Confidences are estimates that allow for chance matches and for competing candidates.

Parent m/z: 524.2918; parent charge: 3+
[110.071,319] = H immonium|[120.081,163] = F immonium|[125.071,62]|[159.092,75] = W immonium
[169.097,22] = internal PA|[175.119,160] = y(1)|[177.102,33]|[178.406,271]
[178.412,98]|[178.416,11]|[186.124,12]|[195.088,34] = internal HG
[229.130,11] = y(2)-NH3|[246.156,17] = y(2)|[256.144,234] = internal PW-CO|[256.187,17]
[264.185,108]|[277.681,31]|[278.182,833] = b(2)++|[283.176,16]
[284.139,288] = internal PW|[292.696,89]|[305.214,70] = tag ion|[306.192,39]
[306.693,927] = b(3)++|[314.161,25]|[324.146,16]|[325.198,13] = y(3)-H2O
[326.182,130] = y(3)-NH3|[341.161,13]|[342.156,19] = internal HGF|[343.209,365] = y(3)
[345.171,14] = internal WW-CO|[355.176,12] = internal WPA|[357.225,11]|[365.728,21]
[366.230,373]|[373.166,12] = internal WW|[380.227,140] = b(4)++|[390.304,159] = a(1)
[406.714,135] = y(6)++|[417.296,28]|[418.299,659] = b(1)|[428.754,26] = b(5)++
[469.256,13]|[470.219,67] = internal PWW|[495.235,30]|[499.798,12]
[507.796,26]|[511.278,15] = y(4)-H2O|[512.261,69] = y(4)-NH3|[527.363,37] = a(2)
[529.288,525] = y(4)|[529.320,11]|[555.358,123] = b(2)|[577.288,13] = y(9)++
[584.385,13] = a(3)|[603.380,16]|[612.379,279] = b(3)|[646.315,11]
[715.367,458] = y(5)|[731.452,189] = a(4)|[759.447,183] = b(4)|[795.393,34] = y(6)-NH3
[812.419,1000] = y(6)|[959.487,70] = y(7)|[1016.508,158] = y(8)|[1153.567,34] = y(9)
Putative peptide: (tmtpro)-IHGFPWWPAR - confident
Calculated mass: 1569.8529 Da; Source protein: PWWP domain-containing protein 2B (PWWP2B, Q6NUJ5); Order not shown by the fragments: none

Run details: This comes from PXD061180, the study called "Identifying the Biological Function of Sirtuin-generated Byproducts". In terms of species, the sample is from Homo sapiens. Sample details: strain: HCT116; material: cell lysate; extract: soluble fraction after 48-58 °C heat gradient; multiplexed treatments: water control, O-acetyl-ADP-ribose, ADP-ribose, nicotinamide, NAD, AMP (1 mM each). Digestion was done with trypsin. MS/MS on Orbitrap Fusion Lumos, fragmentation by HCD.